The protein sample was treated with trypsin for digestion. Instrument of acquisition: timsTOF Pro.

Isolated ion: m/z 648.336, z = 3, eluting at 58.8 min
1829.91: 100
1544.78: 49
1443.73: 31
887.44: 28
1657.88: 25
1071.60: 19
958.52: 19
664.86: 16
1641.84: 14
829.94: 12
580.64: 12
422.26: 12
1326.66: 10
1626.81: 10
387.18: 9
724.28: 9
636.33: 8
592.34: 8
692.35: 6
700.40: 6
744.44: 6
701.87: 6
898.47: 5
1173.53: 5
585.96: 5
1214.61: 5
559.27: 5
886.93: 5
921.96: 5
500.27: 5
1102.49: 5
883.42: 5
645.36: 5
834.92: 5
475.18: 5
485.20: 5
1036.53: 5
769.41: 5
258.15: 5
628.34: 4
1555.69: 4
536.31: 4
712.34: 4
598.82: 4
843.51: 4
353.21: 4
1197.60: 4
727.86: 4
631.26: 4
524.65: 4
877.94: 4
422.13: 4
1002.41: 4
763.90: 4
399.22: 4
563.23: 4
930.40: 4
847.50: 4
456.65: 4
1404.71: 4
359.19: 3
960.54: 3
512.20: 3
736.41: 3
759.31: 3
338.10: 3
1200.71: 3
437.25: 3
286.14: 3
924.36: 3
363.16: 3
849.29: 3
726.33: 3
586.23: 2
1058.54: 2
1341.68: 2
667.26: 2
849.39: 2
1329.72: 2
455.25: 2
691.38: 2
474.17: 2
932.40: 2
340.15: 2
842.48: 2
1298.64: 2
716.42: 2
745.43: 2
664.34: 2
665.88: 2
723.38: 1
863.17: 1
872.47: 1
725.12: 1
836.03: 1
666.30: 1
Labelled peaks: 258.15: a3+ | 286.14: b3+ | 387.18: int(GDLT) | 399.22: b4+ | 422.26: y8++ | 500.27: b5+ | 536.31: y10++ | 628.34: y6-NH3+ | 645.36: y6+ | 664.86: y12++ | 726.33: b7-H2O+ | 727.86: b13++ | 744.44: y7+ | 763.90: y14-H2O++ | 843.51: y8+ | 877.94: y16-H2O++ | 886.93: y16++ | 958.52: y9+ | 1071.60: y10+ | 1298.64: b12+ | 1443.73: y13+ | 1544.78: y14+ | 1657.88: y15+ | 1829.91: y17+
Sequence: IGDLTDEQLDVVRGEVGK
Conf.: very high, 99%
Alternatives: none close
Molecular formula: C82H139N23O31; Intensity explained: 51%; Backbone bonds with an ion: 12 of 17; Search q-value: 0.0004; Neutral mass: 1941.986 Da; Residues whose order the peaks leave open: E7-Q8, G14-K18